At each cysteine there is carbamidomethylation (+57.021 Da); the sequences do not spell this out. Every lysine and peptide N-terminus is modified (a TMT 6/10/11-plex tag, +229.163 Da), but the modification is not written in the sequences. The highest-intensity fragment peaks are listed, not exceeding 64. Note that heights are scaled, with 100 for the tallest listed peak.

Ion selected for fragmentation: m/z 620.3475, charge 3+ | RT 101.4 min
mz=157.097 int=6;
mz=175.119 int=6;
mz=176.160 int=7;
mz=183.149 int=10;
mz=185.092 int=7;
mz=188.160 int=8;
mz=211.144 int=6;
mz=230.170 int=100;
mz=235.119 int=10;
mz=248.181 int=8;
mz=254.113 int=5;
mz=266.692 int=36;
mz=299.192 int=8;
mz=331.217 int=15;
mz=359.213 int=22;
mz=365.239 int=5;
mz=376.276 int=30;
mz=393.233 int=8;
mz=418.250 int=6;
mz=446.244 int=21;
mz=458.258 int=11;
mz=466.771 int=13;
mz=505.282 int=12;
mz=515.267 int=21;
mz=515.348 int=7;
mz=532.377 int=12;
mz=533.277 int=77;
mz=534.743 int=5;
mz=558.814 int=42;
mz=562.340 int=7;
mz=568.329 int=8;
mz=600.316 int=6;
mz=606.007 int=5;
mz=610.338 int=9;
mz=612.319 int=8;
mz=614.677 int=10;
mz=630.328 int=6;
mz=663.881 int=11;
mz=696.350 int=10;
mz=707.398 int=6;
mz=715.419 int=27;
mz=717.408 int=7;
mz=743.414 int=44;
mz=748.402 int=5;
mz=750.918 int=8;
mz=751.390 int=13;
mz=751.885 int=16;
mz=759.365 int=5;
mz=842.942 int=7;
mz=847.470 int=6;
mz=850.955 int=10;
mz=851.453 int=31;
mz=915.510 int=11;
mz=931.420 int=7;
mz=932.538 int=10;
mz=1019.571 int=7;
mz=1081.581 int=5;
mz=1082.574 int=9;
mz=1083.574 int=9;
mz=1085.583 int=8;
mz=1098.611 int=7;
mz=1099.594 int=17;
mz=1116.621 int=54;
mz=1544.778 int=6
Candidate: ESSPIPSPTSDRK
Estimated confidence: secure
Molecular formula: C74[13C]8H137N19[15N]2O27
Calculated mass: 1858.0202 Da
Precursor error: +0.3 ppm
Explained intensity: 73%
Bonds covered: 10 of 12
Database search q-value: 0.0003
Precursor neutral mass: 1858.021 Da
Order not fixed by the main ion series: T9-D11
Peak annotations:
157.097 → int(SP-CO)
183.149 → int(PI-CO)
185.092 → int(SP)
211.144 → int(PI)
230.170 → tag ion
266.692 → y2++
331.217 → a1
359.213 → b1
376.276 → y1
418.250 → y5++
446.244 → b2
458.258 → y6-NH3++
466.771 → y6++
505.282 → a3
515.267 → b3-H2O
515.348 → y2-NH3
532.377 → y2
533.277 → b3
558.814 → y8++
612.319 → b4-H2O
614.677 → precursor-NH3+++
630.328 → b4
663.881 → y10++
707.398 → y11++
715.419 → a5
717.408 → y4-NH3
743.414 → b5
750.918 → y12++
915.510 → y6-NH3
932.538 → y6
1019.571 → y7
1098.611 → y8-H2O
1099.594 → y8-NH3
1116.621 → y8

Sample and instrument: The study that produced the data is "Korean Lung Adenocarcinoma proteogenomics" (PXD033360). The material is from Homo sapiens. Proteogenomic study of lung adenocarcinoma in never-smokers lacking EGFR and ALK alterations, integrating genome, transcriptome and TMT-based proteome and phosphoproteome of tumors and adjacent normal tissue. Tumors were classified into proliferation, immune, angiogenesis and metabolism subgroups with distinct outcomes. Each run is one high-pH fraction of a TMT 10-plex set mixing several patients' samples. Conditions of this sample: material: lung tissue; clinical group: never-smoker lung adenocarcinoma without EGFR or ALK alteration; extract: tryptic peptides, high-pH reversed-phase fraction, global proteome; fraction: 8. Proteolytic enzyme: trypsin. The measurements used Q Exactive as the mass spectrometer and HCD for fragmentation.